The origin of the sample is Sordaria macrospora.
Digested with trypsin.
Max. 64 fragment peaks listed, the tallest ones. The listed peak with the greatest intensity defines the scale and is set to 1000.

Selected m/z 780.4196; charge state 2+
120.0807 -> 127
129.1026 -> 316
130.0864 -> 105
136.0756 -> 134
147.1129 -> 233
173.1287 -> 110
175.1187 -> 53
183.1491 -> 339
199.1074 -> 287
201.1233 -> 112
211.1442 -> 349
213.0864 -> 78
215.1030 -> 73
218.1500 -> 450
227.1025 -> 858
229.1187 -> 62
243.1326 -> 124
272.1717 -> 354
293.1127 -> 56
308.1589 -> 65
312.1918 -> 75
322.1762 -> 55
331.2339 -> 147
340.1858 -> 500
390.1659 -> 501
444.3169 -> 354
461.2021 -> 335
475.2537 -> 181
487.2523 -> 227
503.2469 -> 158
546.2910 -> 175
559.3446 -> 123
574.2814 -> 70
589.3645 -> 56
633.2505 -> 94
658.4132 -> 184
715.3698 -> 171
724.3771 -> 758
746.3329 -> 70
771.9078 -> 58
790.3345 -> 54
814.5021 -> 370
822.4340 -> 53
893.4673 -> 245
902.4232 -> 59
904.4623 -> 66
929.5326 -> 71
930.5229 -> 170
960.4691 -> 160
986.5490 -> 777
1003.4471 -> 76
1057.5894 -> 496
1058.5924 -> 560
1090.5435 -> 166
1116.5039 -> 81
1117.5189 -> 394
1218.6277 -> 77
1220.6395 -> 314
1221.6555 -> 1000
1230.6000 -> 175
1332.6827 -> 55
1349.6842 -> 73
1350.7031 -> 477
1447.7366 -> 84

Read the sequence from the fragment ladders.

For the precursor at m/z 780.4196 in charge state 2+, the neutral mass is 1558.825 Da.

y ions: C-terminus first, starting mass water plus a proton (19.018):
y1 147.1129: +128.0951 = K
y2 218.1500: +71.0371 = A
y3 331.2339: +113.0839 = L/I
y4 444.3169: +113.0830 = L/I
y5 559.3446: +115.0277 = D
y6 658.4132: +99.0686 = V
y 814.5021: +156.0889 = a mass that would fit R, or G + V
y 929.5326: +115.0305 = D
y 986.5490: +57.0164 = G
y 1057.5894: +71.0404 = A
y 1220.6395: +163.0501 = Y
y 1349.6842: +129.0447 = E
Going from the last y ion to the whole peptide (MH+): 210.15 = a mass that would fit L/I + P

b-ion ladder, read starting at the N-terminus, from a single proton (1.007):
b2 211.1442: +210.1369 = a mass that would fit L/I + P
b3 340.1858: +129.0416 = E
b4 503.2469: +163.0611 = Y
b5 574.2814: +71.0345 = A
b7 746.3329: +172.0515 = a mass that would fit D + G
b 902.4232: +156.0903 = a mass that would fit R, or G + V
b 1116.5039: +214.0807 = a mass that would fit D + V

So far the sequence reads [210.1369 Da]EYAGD[156.0903 Da]VDLLAK, with masses in place of the unread parts. I and L are not distinguished.

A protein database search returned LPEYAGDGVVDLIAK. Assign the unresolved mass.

- LP: calculated 210.137, observed 210.1369
- GV: calculated 156.090, observed 156.0903
Calculated mass 1558.824 Da; observed 1558.825 Da.

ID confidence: 99%
Peak labels:
147.1129	y1+
218.1500	y2+
331.2339	y3+
444.3169	y4+
559.3446	y5+
658.4132	y6+
814.5021	y8+
929.5326	y9+
986.5490	y10+
1057.5894	y11+
1220.6395	y12+
1349.6842	y13+
211.1442	b2+
340.1858	b3+
503.2469	b4+
574.2814	b5+
746.3329	b7+
902.4232	b9+
1116.5039	b11+
129.1026	y1-H2O+
130.0864	y1-NH3+
201.1233	y2-NH3+
1332.6827	y13-NH3+
715.3698	y14-NH3++
322.1762	b3-H2O+
183.1491	a2+
312.1918	a3+
475.2537	a4+
546.2910	a5+
771.9078	precursor-NH3++
199.1074	PE-CO internal
215.1030	VD internal
227.1025	PE internal
229.1187	DL internal
293.1127	EY internal
390.1659	PEY internal
461.2021	PEYA internal
633.2505	PEYAGD internal
136.0756	imm Y
1058.5924	y11+ isotope